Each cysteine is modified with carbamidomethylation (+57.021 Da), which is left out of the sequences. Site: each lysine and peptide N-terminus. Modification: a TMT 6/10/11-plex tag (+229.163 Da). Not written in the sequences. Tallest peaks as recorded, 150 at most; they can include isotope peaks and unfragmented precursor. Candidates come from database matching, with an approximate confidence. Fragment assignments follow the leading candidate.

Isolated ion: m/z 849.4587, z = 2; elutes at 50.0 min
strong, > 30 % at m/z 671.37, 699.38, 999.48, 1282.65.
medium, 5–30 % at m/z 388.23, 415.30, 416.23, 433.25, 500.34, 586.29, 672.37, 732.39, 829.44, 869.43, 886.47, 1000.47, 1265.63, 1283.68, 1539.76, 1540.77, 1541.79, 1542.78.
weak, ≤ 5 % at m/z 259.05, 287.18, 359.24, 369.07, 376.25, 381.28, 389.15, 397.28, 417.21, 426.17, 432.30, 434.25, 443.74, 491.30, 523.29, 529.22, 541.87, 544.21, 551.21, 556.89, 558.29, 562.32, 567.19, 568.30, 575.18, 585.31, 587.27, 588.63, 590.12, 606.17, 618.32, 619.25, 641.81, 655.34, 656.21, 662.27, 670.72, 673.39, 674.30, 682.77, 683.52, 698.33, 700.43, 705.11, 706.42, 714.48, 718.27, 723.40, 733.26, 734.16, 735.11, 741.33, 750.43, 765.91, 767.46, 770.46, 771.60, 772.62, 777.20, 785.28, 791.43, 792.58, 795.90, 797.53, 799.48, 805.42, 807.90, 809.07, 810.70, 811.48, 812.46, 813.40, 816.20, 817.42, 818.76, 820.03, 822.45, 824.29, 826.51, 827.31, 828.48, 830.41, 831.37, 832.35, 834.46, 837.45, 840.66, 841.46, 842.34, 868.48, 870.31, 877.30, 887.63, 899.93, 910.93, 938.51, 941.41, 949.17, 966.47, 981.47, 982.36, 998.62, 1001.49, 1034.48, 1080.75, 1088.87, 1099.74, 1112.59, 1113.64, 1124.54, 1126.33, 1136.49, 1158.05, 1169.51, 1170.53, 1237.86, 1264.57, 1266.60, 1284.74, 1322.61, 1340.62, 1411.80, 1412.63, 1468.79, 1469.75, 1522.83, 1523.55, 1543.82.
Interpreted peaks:
999.48 y8
699.38 b5
1282.65 y11
671.37 a5
829.44 y6
416.23 b2
586.29 b4
1000.47 y8 M+1
1265.63 b11
433.25 y2
732.39 y5
1283.68 y11 M+1
869.43 b7
388.23 a2
500.34 y8²⁺
886.47 y7
700.43 b5 M+1
830.41 y6 M+1
1266.60 b11 M+1
1112.59 y9
287.18 b1
1322.61 b12
619.25 y4
641.81 y11²⁺
840.66 precursor-H2O²⁺
981.47 y8-H2O
870.31 b7 M+1
434.25 y2 M+1
887.63 y7 M+1
733.26 y5 M+1
587.27 b4 M+1
1113.64 y9 M+1
982.36 y8-H2O M+1
417.21 b2 M+1
Suggested sequence: GEP[+15.9949]GLP[+15.9949]GPP[+15.9949]GEGK [90%]
Error: -0.5 ppm; Intensity explained: 73%; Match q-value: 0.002; Species: Mus musculus

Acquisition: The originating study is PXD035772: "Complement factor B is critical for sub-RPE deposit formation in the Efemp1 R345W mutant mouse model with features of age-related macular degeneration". The biological source of the sample is Mus musculus. Peptides were generated by digestion with trypsin. Fragmentation: CID; instrument: Orbitrap Fusion Lumos. Fragments were measured at unit resolution, so match them within 0.5 m/z.